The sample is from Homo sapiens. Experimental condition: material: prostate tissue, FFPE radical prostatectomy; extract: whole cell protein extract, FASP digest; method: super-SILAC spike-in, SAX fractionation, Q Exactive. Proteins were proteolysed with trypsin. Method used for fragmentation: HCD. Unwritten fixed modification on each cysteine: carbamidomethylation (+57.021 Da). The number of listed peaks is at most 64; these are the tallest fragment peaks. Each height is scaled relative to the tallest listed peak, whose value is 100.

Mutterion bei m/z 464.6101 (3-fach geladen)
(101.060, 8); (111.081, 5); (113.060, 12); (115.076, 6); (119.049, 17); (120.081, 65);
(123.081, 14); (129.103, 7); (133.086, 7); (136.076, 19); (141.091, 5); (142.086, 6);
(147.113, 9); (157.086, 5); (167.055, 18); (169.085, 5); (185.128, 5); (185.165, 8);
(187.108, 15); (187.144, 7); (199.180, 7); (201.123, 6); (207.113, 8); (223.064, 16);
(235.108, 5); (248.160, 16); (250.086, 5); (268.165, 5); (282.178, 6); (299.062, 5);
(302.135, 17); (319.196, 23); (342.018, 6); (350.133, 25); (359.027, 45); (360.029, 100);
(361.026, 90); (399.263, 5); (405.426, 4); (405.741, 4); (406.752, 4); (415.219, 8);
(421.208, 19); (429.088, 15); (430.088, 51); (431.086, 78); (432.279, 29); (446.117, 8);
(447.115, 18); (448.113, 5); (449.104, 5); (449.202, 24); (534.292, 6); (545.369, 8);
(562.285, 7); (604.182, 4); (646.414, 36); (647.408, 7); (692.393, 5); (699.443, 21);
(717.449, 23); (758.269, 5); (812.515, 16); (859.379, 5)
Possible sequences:
1. FSDVILATILATK - high
Modifications: none | Molecular formula: C65H110N14O19 | Calculated monoisotopic mass: 1390.8072 Da | Mass error: +0.9 ppm | Bond coverage: 11 of 12 | Organism: Homo sapiens | Stretches of unproven order: F1-S2
Peak assignments:
(101.060, 8) ?; (111.081, 5) ?; (113.060, 12) ?; (115.076, 6) ?; (119.049, 17) ?; (120.081, 65) immonium F;
(123.081, 14) ?; (129.103, 7) y1-H2O; (133.086, 7) ?; (136.076, 19) ?; (141.091, 5) ?; (142.086, 6) ?;
(147.113, 9) y1; (157.086, 5) ?; (167.055, 18) ?; (169.085, 5) ?; (185.128, 5) ?; (185.165, 8) ?;
(187.108, 15) ?; (187.144, 7) ?; (199.180, 7) ?; (201.123, 6) ?; (207.113, 8) a2; (223.064, 16) ?;
(235.108, 5) b2; (248.160, 16) y2; (250.086, 5) ?; (268.165, 5) ?; (282.178, 6) ?; (299.062, 5) ?;
(302.135, 17) internal SDV; (319.196, 23) y3; (342.018, 6) ?; (350.133, 25) b3; (359.027, 45) ?; (360.029, 100) ?;
(361.026, 90) ?; (399.263, 5) internal ILAT; (405.426, 4) ?; (405.741, 4) ?; (406.752, 4) ?; (415.219, 8) internal SDVI;
(421.208, 19) a4; (429.088, 15) ?; (430.088, 51) ?; (431.086, 78) ?; (432.279, 29) y4; (446.117, 8) ?;
(447.115, 18) ?; (448.113, 5) ?; (449.104, 5) ?; (449.202, 24) b4; (534.292, 6) a5; (545.369, 8) y5;
(562.285, 7) b5; (604.182, 4) ?; (646.414, 36) y6; (647.408, 7) ?; (692.393, 5) ?; (699.443, 21) y7-H2O;
(717.449, 23) y7; (758.269, 5) ?; (812.515, 16) y8-H2O; (859.379, 5) ?